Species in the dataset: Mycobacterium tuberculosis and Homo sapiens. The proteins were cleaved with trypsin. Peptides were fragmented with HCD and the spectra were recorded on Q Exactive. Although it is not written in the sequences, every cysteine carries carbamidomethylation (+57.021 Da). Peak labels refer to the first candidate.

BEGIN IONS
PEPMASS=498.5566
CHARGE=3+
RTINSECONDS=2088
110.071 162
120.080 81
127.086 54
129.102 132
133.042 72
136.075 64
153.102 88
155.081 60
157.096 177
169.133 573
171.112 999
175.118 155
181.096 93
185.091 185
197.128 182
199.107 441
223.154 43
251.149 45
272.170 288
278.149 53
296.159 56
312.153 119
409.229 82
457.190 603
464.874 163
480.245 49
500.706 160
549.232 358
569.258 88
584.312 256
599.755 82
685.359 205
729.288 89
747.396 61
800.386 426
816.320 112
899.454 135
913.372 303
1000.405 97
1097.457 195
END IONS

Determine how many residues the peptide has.
The peptide is 13 residues long.

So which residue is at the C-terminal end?
The residue is arginine (R).

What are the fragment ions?
110.071 H immonium | 133.042 C(cam) immonium | 157.096 PS-28 internal | 171.112 a_2 | 175.118 y_1 | 181.096 b_2-18 | 185.091 PS internal | 199.107 b_2 | 272.170 y_2 | 278.149 b_3-18 | 296.159 b_3 | 409.229 y_3 | 457.190 y_7^2 | 464.874 y_12^3 | 480.245 PPTPS internal | 500.706 y_8^2 | 549.232 y_9^2 | 569.258 y_4 | 599.755 y_10^2 | 729.288 y_5 | 816.320 y_6 | 913.372 y_7 | 1000.405 y_8 | 1097.457 y_9

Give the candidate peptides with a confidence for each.
TPPTPSPSCCHPR (99%)